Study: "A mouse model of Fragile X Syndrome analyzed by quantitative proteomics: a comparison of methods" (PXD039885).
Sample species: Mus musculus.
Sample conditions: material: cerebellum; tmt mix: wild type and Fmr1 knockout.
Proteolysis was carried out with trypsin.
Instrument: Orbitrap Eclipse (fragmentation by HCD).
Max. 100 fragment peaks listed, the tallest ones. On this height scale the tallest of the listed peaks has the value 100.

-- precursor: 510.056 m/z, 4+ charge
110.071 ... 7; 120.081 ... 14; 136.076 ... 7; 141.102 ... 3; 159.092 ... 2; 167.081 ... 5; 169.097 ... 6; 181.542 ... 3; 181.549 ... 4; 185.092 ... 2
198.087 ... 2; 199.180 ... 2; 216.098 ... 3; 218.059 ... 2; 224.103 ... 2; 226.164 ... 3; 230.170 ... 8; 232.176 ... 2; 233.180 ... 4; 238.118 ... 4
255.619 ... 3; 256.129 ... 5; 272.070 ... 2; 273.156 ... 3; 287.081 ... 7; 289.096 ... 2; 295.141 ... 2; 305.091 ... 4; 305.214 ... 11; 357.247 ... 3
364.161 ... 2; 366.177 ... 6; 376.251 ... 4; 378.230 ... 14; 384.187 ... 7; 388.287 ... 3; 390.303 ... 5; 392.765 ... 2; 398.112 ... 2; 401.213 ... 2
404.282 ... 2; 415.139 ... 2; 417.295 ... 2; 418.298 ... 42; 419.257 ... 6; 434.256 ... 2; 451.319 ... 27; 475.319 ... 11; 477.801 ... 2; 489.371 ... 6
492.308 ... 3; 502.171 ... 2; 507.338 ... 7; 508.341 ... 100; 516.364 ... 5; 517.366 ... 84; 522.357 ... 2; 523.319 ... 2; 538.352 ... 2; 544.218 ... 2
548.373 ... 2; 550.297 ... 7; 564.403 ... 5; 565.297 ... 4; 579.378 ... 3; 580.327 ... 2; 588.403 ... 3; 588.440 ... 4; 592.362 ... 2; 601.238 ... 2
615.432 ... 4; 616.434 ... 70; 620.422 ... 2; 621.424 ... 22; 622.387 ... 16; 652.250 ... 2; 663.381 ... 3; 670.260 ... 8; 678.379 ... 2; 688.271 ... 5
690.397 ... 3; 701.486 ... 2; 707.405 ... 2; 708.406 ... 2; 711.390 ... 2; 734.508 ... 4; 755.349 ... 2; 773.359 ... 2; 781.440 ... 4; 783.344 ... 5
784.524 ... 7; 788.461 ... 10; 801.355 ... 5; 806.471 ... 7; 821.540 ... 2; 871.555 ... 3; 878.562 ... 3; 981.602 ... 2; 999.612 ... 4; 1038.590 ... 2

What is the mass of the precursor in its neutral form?
2036.195 Da [(m/z − 1.00728) × 4].

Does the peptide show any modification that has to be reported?
Yes, it is modified: a TMTpro tag on the N-terminus, carbamidomethylation on C8 and a TMTpro tag on K14.

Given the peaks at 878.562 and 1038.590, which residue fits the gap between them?
Difference 160.028, in line with cysteine (C) with carbamidomethylation (residue mass 160.031).

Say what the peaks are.
451.319 = y1 | 226.164 = y1^2 | 508.341 = y2 | 621.424 = y3 | 734.508 = y4 | 821.540 = y5 | 878.562 = y6 | 1038.590 = y7 | 711.390 = y11^2 | 418.298 = b1 | 517.366 = b2 | 616.434 = b3 | 784.524 = b5 | 871.555 = b6 | 999.612 = b7 | 981.602 = b7-H2O | 390.303 = a1 | 489.371 = a2 | 588.440 = a3 | 141.102 = PA-CO internal | 169.097 = PA internal | 198.087 = SQ-H2O internal | 216.098 = SQ internal | 218.059 = C[Carbamidomethyl]G internal | 238.118 = PAS-H2O internal | 256.129 = PAS internal | 287.081 = C[Carbamidomethyl]GS-H2O internal | 289.096 = QC[Carbamidomethyl] internal | 305.091 = C[Carbamidomethyl]GS internal | 384.187 = PASQ internal | 544.218 = PASQC[Carbamidomethyl] internal | 601.238 = PASQC[Carbamidomethyl]G internal | 305.214 = cleaved tag

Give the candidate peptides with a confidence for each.
[TMTpro]-LVVPASQC[Carbamidomethyl]GSLIGK[TMTpro], confident, 99%

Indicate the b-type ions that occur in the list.
b1, b2, b3, b5, b6 and b7.